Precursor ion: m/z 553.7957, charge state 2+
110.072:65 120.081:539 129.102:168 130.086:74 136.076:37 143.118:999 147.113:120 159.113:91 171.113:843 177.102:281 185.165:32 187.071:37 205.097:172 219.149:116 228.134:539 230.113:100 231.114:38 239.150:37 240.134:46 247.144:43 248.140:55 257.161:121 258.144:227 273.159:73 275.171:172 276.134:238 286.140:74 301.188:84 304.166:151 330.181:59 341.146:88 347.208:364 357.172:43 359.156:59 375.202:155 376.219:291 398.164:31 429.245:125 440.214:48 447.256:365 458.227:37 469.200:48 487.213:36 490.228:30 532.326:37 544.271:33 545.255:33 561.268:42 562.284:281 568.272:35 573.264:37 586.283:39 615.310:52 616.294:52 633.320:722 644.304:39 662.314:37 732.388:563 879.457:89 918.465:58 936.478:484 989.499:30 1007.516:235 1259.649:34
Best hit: VAGFVADATQK - high
Modifications: none
Molecular formula: C49H79N13O16
Calculated monoisotopic mass: 1105.5768 Da
Mass error: +0.1 ppm
Neutral mass: 1105.577 Da
Stretches of unproven order: none
What each peak is: a2+ 143.118; b2+ 171.113; y6+ 633.320; y7+ 732.388; immonium F 120.081; b3+ 228.134; y9+ 936.478; y4+ 447.256; a4+ 347.208; y3+ 376.219; internal GF-CO 177.102; y5+ 562.284; internal AGF 276.134; y10+ 1007.516; y2-NH3+ 258.144; y2+ 275.171; internal GF 205.097; y1-H2O+ 129.102; b4+ 375.202; internal GFV 304.166; y4-H2O+ 429.245; y2-H2O+ 257.161; y1+ 147.113; internal FV-CO 219.149; internal TQ 230.113; y8+ 879.457; internal VAD 286.140; y1-NH3+ 130.086; internal ADAT 359.156; y9-H2O+ 918.465; y6-NH3+ 616.294; y6-H2O+ 615.310; internal FV 247.144; internal AD 187.071; y5-H2O+ 544.271; y5-NH3+ 545.255; y10-H2O+ 989.499

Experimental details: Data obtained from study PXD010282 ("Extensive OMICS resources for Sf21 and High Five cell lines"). The study's record names Spodoptera frugiperda and Trichoplusia ni. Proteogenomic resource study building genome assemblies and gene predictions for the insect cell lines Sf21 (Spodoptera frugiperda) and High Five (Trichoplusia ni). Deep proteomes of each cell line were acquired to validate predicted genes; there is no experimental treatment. Sample conditions: strain: Sf21; material: cells; extract: tryptic peptides, high pH reversed-phase prefractionated; method: MaxQuant Andromeda peak list, HCD FTMS. Protease: trypsin. Peaks come from MaxQuant's processed lists, in which most multiply charged fragments are given as 1+.